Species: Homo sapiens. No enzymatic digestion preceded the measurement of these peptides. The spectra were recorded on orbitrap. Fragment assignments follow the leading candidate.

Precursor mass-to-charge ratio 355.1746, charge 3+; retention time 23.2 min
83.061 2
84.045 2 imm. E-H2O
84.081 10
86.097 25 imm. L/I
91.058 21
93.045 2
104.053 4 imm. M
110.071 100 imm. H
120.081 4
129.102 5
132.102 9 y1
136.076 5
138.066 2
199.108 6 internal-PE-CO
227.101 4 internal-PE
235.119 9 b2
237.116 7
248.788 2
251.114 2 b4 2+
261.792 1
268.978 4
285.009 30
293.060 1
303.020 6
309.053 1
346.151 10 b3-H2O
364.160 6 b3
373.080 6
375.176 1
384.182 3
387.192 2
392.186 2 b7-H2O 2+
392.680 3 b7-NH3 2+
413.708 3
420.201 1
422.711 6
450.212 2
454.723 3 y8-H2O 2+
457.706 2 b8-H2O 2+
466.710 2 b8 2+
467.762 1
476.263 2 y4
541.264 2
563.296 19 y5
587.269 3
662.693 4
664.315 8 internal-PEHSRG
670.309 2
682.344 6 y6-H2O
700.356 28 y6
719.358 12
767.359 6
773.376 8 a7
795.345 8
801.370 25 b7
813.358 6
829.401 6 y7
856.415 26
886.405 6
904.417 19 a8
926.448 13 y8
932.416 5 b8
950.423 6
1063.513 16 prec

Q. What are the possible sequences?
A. {"HPEHSRGML": "very high"}

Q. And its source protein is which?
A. 45 kDa calcium-binding protein (SDF4, Q9BRK5), residues 226 to 234.